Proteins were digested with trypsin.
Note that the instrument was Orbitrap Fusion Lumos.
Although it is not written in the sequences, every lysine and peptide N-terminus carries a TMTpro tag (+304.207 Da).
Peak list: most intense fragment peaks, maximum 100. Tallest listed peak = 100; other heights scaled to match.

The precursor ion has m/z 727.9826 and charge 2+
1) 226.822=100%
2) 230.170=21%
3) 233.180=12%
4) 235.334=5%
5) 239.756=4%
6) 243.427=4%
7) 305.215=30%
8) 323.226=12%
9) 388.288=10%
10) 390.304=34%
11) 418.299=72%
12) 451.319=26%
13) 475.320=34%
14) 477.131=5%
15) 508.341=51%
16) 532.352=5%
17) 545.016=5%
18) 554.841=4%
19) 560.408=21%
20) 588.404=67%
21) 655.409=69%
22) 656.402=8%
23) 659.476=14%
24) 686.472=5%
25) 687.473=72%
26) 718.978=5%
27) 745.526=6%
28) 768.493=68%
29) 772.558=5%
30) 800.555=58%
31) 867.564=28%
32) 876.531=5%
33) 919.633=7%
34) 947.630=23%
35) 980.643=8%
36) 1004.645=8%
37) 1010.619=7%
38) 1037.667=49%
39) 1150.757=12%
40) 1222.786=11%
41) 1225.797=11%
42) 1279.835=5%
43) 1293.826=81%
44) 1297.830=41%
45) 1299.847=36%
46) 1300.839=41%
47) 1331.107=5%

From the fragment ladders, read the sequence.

Precursor m/z = 727.9826, charge = 2+, neutral mass = 1453.951 Da.

In the y series, reading runs from the C-terminus and begins at water plus a proton (19.018):
y1 451.319: +432.301 = K(+304.21)
y2 508.341: +57.022 = G
y3 655.409: +147.068 = F
y4 768.493: +113.084 = L/I
y5 867.564: +99.071 = V
y6 980.643: +113.079 = L/I
y7 1037.667: +57.024 = G
Remainder from the last y ion to MH+: 417.29 = L/I with the terminal +304.21

b ladder, read from the N-terminal end, beginning with a proton (1.007):
b1 418.299: +417.292 = L/I with the terminal +304.21
b2 475.320: +57.021 = G
b3 588.404: +113.084 = L/I
b4 687.473: +99.069 = V
b5 800.555: +113.082 = L/I
b6 947.630: +147.075 = F
b7 1004.645: +57.015 = G
MH+ - H2O - last b ion: 432.30 = K(+304.21)

Sequence matched: IGLVLFGK (theoretical mass 1453.952 Da). Note that the steps do not separate L from I.

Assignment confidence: secure, 99%
Fragment ions: y1+ = 451.319 | y2+ = 508.341 | y3+ = 655.409 | y4+ = 768.493 | y5+ = 867.564 | y6+ = 980.643 | y7+ = 1037.667 | b1+ = 418.299 | b2+ = 475.320 | b3+ = 588.404 | b4+ = 687.473 | b5+ = 800.555 | b6+ = 947.630 | b7+ = 1004.645 | a1+ = 390.304 | a3+ = 560.408 | a4+ = 659.476 | a5+ = 772.558 | a6+ = 919.633 | prec-H2O++ = 718.978 | intact tag = 305.215